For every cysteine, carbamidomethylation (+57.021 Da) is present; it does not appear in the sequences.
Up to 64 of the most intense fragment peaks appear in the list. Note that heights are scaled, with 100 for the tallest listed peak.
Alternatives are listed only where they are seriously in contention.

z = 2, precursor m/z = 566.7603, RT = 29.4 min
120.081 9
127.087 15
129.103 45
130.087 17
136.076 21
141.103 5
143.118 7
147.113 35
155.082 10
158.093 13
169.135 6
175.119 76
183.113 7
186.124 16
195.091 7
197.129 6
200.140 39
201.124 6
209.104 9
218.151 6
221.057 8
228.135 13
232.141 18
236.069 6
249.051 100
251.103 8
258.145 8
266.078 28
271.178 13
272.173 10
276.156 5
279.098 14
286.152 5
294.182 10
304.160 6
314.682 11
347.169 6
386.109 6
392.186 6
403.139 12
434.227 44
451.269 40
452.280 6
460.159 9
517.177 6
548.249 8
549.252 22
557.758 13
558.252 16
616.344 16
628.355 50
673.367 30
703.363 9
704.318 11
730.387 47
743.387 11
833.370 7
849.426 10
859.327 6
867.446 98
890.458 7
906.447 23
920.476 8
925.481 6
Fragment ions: 175.119 [y1 +R] | 616.344 [y6] | 673.367 [y7 +G] | 730.387 [y8 +G] | 867.446 [y9 +H] | 434.227 [y9^2] | 266.078 [b2 +QD(na)] | 403.139 [b3 +H] | 460.159 [b4 +G] | 517.177 [b5 +G] | 859.327 [b9] | 158.093 [y1-NH3] | 849.426 [y9-H2O] | 249.051 [b2-NH3] | 386.109 [b3-NH3] | 557.758 [precursor-H2O^2] | 558.252 [precursor-NH3^2] | 127.087 [internal-GP-CO] | 155.082 [internal-GP] | 195.091 [internal-HG] | 258.145 [internal-SAV]
Proposed peptide: QDHGGPSSAVR, carrying a sodium ion in place of a proton (+21.982 Da) at an undetermined site
Match probability: 90%
Precursor neutral mass: 1131.506 Da

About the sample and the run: The sample was sourced from Bombyx mori. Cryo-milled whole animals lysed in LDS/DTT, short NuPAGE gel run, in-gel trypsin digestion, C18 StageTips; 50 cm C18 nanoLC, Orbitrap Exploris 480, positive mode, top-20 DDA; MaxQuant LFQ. The sample: material: whole animal; time: pupa, day 3 post-pupation; stage: pupa. Protease: trypsin. Run on Orbitrap Exploris 480, fragmented with HCD.